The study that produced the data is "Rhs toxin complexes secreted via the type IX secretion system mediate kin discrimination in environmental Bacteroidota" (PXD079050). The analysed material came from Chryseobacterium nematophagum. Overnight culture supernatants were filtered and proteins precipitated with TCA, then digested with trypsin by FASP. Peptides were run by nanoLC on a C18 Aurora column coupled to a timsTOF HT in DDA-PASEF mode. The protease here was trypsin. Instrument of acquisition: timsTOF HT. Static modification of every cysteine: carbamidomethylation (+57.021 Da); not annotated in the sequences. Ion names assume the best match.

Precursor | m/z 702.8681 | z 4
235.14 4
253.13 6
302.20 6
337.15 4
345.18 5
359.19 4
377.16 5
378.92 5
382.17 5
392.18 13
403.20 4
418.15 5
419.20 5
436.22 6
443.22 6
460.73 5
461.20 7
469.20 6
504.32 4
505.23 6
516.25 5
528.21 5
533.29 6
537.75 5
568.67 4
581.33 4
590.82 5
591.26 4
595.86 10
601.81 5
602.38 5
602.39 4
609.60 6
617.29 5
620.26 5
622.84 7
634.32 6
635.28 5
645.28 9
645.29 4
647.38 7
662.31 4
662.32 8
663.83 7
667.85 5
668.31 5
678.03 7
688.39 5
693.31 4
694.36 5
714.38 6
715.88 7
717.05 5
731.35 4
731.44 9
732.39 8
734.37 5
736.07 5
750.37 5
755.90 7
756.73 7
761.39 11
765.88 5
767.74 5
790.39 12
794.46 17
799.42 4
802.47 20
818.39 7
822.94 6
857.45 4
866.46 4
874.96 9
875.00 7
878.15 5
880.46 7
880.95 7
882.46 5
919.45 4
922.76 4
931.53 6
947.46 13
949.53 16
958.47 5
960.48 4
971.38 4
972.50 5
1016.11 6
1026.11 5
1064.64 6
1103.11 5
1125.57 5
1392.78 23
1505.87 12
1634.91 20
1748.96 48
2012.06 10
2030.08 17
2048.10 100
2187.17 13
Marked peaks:
2048.10 y18
1748.96 y15
1392.78 y12
802.47 y7
1634.91 y14
2030.08 y18-H2O
949.53 y8
392.18 b3
947.46 b9
2187.17 y20-NH3
1505.87 y13
761.39 b7
595.86 y10²⁺
645.28 b6-NH3
731.44 y6
874.96 y15²⁺
662.32 b6
634.32 a6
931.53 y16²⁺
882.46 y24³⁺
688.39 y12-NH3²⁺
919.45 a9
602.39 y5
866.46 y15-NH3²⁺
Interpretation: YVEVNGVGEINEISDKLFAEVEKVK 90%
Molecular formula: C126H202N30O42
Error: -5.7 ppm
Share of listed intensity explained: 48%
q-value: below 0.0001
Protein match: Adenylate kinase (adk, A0A3M7L7U9)
Residues: 168-192
Order not shown by the fragments: V2-E3, V4-G6, G8-E9, S14-D15, K16-L17, V21-K25